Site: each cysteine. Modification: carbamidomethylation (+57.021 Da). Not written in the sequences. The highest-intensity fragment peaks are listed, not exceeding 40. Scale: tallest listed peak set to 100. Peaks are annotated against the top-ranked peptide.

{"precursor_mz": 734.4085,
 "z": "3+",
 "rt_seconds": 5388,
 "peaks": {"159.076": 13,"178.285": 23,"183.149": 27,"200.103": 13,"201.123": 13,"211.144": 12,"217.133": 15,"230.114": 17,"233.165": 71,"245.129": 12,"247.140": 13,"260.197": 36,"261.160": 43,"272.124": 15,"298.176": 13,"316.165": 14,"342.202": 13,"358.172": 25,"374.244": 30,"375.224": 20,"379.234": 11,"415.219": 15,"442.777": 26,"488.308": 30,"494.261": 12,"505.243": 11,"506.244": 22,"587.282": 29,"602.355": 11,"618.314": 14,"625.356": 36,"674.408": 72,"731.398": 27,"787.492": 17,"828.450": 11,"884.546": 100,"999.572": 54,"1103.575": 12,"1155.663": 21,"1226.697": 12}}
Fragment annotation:
  260.20 y2
  375.22 y3
  488.31 y4
  674.41 y6
  787.49 y7
  884.55 y8
  442.78 y8(2+)
  999.57 y9
  1155.66 y11
  1226.70 y12
  261.16 b2
  374.24 b3
  602.36 b5
  731.40 b6
  828.45 b7
  1103.58 b10
  233.17 a2
  183.15 internal PI-CO
  201.12 internal IS
  211.14 internal PI
  217.13 internal PF-CO
  245.13 internal PF
  272.12 internal GVD
  298.18 internal PIS
  316.17 internal PFA
  342.20 internal LLD
  415.22 internal SVID
  587.28 internal PFAGVD
  625.36 internal PISVID
Interpretation: FILLDEPFAGVDPISVIDIK - 0.99
Chemical formula: C105H165N21O30
Theoretical neutral mass: 2200.2031 Da
Mass error: +0.2 ppm
Source protein: Lipopolysaccharide export system ATP-binding protein LptB (lptB, P0A9V3)
Observed mass: 2200.204 Da
Order not fixed by the main ion series: F1-I2, L4-D5, S15-V16, I19-K20

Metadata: This one is from Escherichia coli. Conditions of this sample: run type: fraction series; strain: K12; material: affinity pull-down eluate from cell lysate; genotype: SPA-tagged nusG; treatment: anti-FLAG pull-down, bait NusG; extract: sulfo-SDA crosslinked tryptic peptides, peptide size exclusion fraction; fraction: SEC fraction 07. Digest: trypsin. Data acquired on Orbitrap Fusion Lumos.